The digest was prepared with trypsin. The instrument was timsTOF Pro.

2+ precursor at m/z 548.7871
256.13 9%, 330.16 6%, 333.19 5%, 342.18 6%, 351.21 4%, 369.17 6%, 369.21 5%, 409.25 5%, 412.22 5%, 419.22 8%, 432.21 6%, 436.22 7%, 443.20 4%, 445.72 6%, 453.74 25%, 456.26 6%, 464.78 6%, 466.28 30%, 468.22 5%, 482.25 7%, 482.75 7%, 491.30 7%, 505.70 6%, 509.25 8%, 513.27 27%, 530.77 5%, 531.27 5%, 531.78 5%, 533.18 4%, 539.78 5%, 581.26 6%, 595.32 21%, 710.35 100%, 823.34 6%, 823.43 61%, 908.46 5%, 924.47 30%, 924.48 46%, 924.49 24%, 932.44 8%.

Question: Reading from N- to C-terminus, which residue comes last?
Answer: K (lysine).

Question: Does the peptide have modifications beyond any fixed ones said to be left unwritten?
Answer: No, nothing to report.

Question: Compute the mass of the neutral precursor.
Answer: Neutral mass = 2 × (m/z − 1.00728) = 1095.560 Da.

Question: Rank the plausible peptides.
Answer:
1. ATTLDEYRK, probability 99%

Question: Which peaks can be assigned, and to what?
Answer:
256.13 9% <b3-H2O+>, 330.16 6% <none>, 333.19 5% <none>, 342.18 6% <none>, 351.21 4% <none>, 369.17 6% <none>, 369.21 5% <none>, 409.25 5% <none>, 412.22 5% <y6++>, 419.22 8% <none>, 432.21 6% <none>, 436.22 7% <none>, 443.20 4% <none>, 445.72 6% <none>, 453.74 25% <y7-H2O++>, 456.26 6% <none>, 464.78 6% <none>, 466.28 30% <y3+>, 468.22 5% <none>, 482.25 7% <none>, 482.75 7% <none>, 491.30 7% <none>, 505.70 6% <none>, 509.25 8% <none>, 513.27 27% <y8++>, 530.77 5% <none>, 531.27 5% <none>, 531.78 5% <none>, 533.18 4% <none>, 539.78 5% <p-H2O++>, 581.26 6% <none>, 595.32 21% <y4+>, 710.35 100% <y5+>, 823.34 6% <none>, 823.43 61% <y6+>, 908.46 5% <none>, 924.47 30% <none>, 924.48 46% <y7+>, 924.49 24% <none>, 932.44 8% <b8-H2O+>.

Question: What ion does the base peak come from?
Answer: Assignment for m/z 710.35: y5+, i.e. the last 5 residues (DEYRK), charge 1+.

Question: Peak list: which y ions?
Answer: y3, y4, y5, y6, y7 and y8.

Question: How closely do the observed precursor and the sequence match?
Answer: The calculated value is m/z 548.7853, and the resulting error is +3.3 ppm.

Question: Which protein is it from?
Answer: Chaperone protein ClpB (clpB, Q9A9T4), residues 313 to 321.